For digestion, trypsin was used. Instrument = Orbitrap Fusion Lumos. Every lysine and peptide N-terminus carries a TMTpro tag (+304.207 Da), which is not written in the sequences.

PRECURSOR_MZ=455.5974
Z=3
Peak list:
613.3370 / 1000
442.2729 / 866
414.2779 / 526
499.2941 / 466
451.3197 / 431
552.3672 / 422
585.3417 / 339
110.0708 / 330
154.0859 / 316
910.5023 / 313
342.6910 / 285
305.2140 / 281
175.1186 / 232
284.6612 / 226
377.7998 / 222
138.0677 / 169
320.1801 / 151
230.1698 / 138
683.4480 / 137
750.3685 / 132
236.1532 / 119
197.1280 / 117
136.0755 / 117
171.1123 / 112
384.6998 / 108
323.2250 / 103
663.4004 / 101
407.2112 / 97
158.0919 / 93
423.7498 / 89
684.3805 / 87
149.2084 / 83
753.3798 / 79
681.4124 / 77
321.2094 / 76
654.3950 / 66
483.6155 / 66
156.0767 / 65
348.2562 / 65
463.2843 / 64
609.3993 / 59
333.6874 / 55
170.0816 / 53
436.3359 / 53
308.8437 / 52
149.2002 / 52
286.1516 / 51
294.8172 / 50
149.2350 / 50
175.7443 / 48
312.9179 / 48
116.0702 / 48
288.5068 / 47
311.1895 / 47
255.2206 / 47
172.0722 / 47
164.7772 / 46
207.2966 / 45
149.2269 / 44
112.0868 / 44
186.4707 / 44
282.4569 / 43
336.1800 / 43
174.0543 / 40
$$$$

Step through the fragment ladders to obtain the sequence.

Since the precursor at m/z 455.5974 has charge 3+, its neutral mass is 1363.770 Da.

y ladder (C-terminus first), start = water + proton (19.018):
y1 451.3197: +432.3019 = K(+304.21)
y2 552.3672: +101.0475 = T
y3 681.4124: +129.0452 = E
From the last y ion to the whole peptide (MH+): 683.37 = an open gap

From a start of one proton (1.007), the b ions read from the N-terminal end:
b1 442.2729: +441.2656 = H with the terminal +304.21
b2 499.2941: +57.0212 = G
b3 613.3370: +114.0429 = N
b4 684.3805: +71.0435 = A
The last b ion falls 662.39 short of MH+ minus water, which corresponds to an open gap

The spectrum is assigned to HGNAETK, calculated mass 1363.771 Da.

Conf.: 0.99
Annotated peaks:
110.0708  immonium H
172.0722  GN internal
305.2140  cleaved tag
333.6874  b4-H2O 2+
342.6910  b4 2+
407.2112  b5 2+
414.2779  a1
442.2729  b1
451.3197  y1
499.2941  b2
552.3672  y2
585.3417  a3
613.3370  b3
663.4004  y3-H2O
681.4124  y3
684.3805  b4